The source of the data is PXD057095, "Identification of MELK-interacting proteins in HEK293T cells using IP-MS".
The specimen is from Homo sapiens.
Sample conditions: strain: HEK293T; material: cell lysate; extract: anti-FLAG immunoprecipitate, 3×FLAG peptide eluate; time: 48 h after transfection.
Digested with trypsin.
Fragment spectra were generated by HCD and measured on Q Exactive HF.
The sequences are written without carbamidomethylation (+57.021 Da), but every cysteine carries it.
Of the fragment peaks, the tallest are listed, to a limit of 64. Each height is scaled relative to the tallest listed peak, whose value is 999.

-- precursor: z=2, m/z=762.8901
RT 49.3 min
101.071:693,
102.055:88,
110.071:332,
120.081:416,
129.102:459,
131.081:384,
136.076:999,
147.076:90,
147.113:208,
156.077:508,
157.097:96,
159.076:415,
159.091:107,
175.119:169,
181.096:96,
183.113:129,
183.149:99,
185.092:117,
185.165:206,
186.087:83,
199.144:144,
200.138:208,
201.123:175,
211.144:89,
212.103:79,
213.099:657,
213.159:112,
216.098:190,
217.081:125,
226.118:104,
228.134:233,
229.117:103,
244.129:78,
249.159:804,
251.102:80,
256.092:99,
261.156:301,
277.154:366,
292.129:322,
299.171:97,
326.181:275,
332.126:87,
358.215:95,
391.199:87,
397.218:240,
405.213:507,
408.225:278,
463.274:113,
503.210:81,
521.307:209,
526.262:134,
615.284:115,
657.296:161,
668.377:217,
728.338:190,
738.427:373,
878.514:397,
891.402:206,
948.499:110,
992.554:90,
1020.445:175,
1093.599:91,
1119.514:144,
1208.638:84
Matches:
1. SAGTDTNPIFLFNK (confidence 99%)
Mods: none | Molecular formula: C69H105N17O22 | Calculated monoisotopic mass: 1523.7620 Da | Precursor mass error: +2.4 ppm | Organism: Homo sapiens | Precursor neutral mass: 1523.766 Da | Cleavage: one end was not made by the enzyme | Stretches of unproven order: S1-A2, P8-I9
Assigned peaks:
  129.102 y1-H2O
  120.081 F immonium
  159.076 b2
  878.514 y7
  131.081 a2
  261.156 y2
  408.225 y3
  668.377 y5
  521.307 y4
  147.113 y1
  216.098 b3
  358.215 internal-PIF
  1093.599 y9
  992.554 y8
  391.199 y3-NH3
  1208.638 y10
  244.129 y2-NH3